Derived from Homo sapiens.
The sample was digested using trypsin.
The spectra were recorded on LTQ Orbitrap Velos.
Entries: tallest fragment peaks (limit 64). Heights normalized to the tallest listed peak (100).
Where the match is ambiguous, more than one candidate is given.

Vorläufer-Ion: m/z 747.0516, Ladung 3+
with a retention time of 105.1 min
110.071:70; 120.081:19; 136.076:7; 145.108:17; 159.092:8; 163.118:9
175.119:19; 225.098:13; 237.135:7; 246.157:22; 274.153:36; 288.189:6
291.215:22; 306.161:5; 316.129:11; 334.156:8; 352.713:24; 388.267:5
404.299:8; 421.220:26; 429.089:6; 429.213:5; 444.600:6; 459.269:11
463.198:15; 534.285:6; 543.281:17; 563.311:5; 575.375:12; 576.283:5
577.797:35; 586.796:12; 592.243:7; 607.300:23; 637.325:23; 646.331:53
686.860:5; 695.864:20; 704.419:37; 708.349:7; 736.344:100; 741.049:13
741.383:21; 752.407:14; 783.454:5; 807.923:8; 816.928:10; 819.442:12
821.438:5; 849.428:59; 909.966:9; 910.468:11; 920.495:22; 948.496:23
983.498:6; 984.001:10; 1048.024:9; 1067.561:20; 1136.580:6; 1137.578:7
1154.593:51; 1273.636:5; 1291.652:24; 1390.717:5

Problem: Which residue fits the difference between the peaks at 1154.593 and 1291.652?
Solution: The residue matching the gap of 137.059 is histidine (H), residue mass 137.059.

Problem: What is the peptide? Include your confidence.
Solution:
1. (+144.10)-EFWEIVHSFTDEQK(+144.10)R (0.99)

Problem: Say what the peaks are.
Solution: 736.344 b4, 110.071 immonium H, 849.428 b5, 646.331 y9(2+), 1154.593 y8, 704.419 y4, 274.153 b1, 577.797 y8(2+), 421.220 b2, 1291.652 y9, 352.713 y4(2+), 607.300 b3, 948.496 b6, 637.325 y9-H2O(2+), 246.157 a1, 920.495 y6, 741.383 precursor-NH3(3+), 1067.561 y7, 695.864 y10(2+), 120.081 immonium F, 175.119 y1, 145.108 tag ion, 543.281 b7(2+), 463.198 internal FWE, 752.407 y11(2+), 225.098 internal HS, 741.049 precursor-H2O(3+), 575.375 y3, 586.796 b8(2+), 819.442 y5, 910.468 y13(2+) iso1, 316.129 internal WE, 816.928 y12(2+), 984.001 y14(2+) iso1, 909.966 y13(2+), 334.156 internal FW, 159.092 immonium W, 807.923 y12-H2O(2+), 237.135 internal VH, 708.349 a4, 1137.578 y8-H2O iso1, 983.498 y14(2+), 288.189 y3(2+), 1136.580 y8-H2O, 534.285 y7(2+), 1390.717 y10, 686.860 y10-H2O(2+), 821.438 a5, 576.283 internal FWEI, 1273.636 y9-H2O, 306.161 internal FW-CO, 429.213 internal WEI

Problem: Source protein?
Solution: Ubiquitin-protein ligase E3A (UBE3A, Q05086), residues 789 to 803.

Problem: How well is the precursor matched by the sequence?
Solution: Calc. m/z 747.0510, error +0.7 ppm.